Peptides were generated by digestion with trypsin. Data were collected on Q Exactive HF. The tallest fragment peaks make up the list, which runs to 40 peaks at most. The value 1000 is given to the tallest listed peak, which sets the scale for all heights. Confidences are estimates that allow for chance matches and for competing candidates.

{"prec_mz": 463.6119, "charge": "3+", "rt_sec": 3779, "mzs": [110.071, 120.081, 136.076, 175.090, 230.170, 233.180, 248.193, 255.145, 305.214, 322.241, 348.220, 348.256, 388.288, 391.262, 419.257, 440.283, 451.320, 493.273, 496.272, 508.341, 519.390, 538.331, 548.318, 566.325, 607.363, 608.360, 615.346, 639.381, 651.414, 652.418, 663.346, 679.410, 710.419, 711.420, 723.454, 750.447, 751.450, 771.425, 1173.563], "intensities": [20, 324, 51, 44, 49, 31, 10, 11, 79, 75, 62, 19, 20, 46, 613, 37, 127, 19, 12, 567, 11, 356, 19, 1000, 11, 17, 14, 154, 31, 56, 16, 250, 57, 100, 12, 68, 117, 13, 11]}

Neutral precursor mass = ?
In daltons, 1387.814, from (m/z − 1.00728) × 3.

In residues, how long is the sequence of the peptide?
7 residues in total.

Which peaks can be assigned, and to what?
* 120.08 = immonium F
* 305.21 = cleaved tag
* 391.26 = a1
* 419.26 = b1
* 451.32 = y1
* 508.34 = y2
* 538.33 = a2
* 548.32 = b2-H2O
* 566.33 = b2
* 639.38 = y3
* 651.41 = a3
* 679.41 = b3
* 710.42 = y4
* 750.45 = b4

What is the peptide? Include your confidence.
1. [TMTpro]-NFIAMGK[TMTpro] (confidence 99%)

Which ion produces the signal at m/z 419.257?
m/z 419.257 is labelled b1, which refers to the first residue (N), charge 1+.